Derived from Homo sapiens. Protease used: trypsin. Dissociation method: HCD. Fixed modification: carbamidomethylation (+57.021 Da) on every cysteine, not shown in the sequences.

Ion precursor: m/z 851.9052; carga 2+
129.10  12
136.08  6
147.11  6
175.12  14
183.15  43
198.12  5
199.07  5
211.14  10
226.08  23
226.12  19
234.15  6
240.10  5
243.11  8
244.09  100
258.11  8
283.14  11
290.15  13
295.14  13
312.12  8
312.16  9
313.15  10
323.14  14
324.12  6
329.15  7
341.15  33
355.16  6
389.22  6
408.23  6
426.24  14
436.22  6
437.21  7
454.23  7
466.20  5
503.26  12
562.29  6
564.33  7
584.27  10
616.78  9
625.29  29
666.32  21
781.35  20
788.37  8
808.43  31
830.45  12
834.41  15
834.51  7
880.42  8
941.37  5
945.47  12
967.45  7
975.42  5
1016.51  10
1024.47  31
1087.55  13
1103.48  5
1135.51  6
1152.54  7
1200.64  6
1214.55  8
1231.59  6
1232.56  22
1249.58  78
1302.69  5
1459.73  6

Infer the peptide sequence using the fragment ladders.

The precursor ion at m/z 851.9052 carries charge 2+, so its neutral mass is 1701.796 Da.

The y series goes from the C-terminus, and its starting value is water plus a proton (19.018):
y1 147.11: +128.09 = K
y3 389.22: +242.11 = possibly E + L/I, or N + Q
y4 503.26: +114.04 = N
y5 666.32: +163.06 = Y
y6 781.35: +115.03 = D
y7 880.42: +99.07 = V
y8 967.45: +87.03 = S
y9 1024.47: +57.02 = G
y10 1152.54: +128.07 = Q
y11 1249.58: +97.04 = P
y13 1459.73: +210.15 = possibly L/I + P
Final y -> MH+: 243.07 = possibly D + Q, or E + N

b series, read from the N-terminus, starting from a proton (1.007):
b2 244.09: +243.08 = possibly D + Q, or E + N, or G + W
b3 341.15: +97.06 = P
b4 454.23: +113.08 = L/I

From these steps alone: [gap 243.08]PLPQGSVDYN[gap 242.11]K. Mass does not tell L from I, so L stands for either.

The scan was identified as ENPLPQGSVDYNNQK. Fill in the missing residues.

- EN: calculated 243.086, observed 243.08
- NQ: calculated 242.102, observed 242.11
The peptide's calculated mass is 1701.796 Da.

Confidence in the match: 99%
Ions assigned: b2 at 244.09; y11 at 1249.58; internal-PL-CO at 183.15; b3 at 341.15; y9 at 1024.47; y11 2+ at 625.29; b2-H2O at 226.08; y11-NH3 at 1232.56; y5 at 666.32; y6 at 781.35; internal-PQ at 226.12; a4 at 426.24; b3-H2O at 323.14; y4 at 503.26; y1-H2O at 129.10; internal-PQG at 283.14; internal-PQGSVD at 584.27; internal-PL at 211.14; a3 at 313.15; y11-NH3 2+ at 616.78; internal-NQ at 243.11; y7 at 880.42; y8 at 967.45; b4 at 454.23; y10 at 1152.54; b4-NH3 at 437.21; y1 at 147.11; y11-H2O at 1231.59; Imm-Y at 136.08; y3 at 389.22; y13 at 1459.73; y10-NH3 at 1135.51; b4-H2O at 436.22; b3-NH3 at 324.12; internal-PQ-CO at 198.12